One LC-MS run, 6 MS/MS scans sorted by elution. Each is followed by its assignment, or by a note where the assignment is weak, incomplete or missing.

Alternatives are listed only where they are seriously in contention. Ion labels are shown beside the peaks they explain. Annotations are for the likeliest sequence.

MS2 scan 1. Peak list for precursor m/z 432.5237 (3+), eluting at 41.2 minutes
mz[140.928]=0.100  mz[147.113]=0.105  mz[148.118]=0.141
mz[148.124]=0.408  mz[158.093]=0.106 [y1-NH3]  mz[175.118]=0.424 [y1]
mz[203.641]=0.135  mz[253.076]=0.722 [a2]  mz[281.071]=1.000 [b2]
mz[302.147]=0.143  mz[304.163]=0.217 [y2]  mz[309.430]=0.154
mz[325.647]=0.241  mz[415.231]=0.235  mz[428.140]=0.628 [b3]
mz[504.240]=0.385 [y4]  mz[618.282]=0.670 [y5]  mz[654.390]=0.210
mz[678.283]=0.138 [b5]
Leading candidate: C[Pyro-carbamidomethyl]HFIHNAEER
Assignment confidence: moderate, 75%
Next best: something unlisted - very weak, 25%

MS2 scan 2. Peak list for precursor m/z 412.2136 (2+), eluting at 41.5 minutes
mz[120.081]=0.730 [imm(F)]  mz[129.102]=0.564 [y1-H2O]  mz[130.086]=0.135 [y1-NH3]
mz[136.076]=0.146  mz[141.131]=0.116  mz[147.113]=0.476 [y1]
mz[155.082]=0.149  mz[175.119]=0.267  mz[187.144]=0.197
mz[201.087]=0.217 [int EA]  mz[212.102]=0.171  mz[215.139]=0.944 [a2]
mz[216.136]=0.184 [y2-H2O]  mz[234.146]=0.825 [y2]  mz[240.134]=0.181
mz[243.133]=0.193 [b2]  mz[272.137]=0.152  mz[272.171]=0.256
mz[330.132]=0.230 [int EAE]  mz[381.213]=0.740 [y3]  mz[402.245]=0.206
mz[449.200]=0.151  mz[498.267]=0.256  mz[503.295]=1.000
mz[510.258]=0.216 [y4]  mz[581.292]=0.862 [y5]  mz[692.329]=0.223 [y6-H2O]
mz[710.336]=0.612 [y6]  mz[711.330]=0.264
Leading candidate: LEAEFSK
Assignment confidence: strong, 95%
Modified residues: none
Chemical formula: C37H58N8O13

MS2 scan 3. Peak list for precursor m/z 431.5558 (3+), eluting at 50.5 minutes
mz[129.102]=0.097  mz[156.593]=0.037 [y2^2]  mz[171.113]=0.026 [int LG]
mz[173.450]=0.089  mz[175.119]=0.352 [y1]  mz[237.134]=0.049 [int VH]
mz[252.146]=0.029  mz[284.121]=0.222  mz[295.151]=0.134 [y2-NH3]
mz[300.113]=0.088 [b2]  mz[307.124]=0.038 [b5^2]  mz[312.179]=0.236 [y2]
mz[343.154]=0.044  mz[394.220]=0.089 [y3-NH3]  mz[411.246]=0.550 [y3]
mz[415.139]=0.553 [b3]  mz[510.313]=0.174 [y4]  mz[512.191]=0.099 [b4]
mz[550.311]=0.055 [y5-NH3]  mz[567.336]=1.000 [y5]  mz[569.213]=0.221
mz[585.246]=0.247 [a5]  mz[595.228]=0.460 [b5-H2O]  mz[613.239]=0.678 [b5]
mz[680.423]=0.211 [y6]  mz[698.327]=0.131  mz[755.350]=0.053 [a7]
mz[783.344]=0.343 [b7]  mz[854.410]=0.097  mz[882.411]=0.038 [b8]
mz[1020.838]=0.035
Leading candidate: C[Pyro-carbamidomethyl]RDPTLGVVHR
Assignment confidence: moderate, 75%
Next best: something unlisted - very weak, 25%

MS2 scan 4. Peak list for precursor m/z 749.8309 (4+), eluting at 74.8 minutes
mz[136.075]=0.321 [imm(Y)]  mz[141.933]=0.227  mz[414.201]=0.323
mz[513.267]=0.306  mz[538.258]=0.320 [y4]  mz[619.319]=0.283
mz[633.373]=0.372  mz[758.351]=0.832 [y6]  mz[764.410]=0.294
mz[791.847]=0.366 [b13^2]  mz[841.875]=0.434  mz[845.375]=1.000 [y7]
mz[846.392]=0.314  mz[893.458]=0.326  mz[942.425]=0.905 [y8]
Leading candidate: C[Carbamidomethyl]QNAHYLLLGDHC[Carbamidomethyl]VPDC[Carbamidomethyl]PSGYYAER selected as M+1
Assignment confidence: weak, 60%
Next best: something unlisted - weak, 40%

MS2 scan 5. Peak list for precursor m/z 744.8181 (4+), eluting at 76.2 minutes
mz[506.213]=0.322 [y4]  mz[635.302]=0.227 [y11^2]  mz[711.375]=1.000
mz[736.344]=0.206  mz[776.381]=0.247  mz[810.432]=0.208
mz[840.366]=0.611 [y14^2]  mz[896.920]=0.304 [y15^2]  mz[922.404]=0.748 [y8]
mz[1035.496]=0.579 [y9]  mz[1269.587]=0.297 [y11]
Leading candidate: QC[Carbamidomethyl]HGPLESDC[Carbamidomethyl]ISC[Carbamidomethyl]YPHISLTN[Deamidated]GNC[Carbamidomethyl]R
Assignment confidence: moderate, 80%
Next best: something unlisted - very weak, 20%

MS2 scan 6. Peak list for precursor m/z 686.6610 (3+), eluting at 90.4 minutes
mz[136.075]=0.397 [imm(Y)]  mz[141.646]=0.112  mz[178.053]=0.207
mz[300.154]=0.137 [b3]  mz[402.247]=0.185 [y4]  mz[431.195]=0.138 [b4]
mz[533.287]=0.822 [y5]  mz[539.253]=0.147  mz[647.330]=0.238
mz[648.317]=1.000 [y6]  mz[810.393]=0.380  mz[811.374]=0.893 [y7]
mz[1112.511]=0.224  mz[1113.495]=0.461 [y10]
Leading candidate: LEGMLSQSVSSQYN[Deamidated]MAGVR
Assignment confidence: moderate, 80%
Next best: LEGMLSQSVSSQ[Deamidated]YNMAGVR - very weak, 5%; something unlisted - very weak, 15%

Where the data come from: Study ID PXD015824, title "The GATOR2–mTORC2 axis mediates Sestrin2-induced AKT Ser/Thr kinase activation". Sample origin: Homo sapiens. HepG2 lysates (CHAPS buffer) Flag-bead pull-down, on-bead reduction, alkylation, trypsin digestion, C18 desalting; nano-LC on 50 cm PepMap C18, 180 min gradient; Orbitrap Fusion, data-dependent CID MS/MS, top speed. Conditions of this sample: strain: HepG2; material: cell lysate; extract: anti-Flag pull-down; time: 24 h after adenovirus. Enzymatic digestion was performed using trypsin. Fragmentation by HCD; spectra measured on Orbitrap Fusion.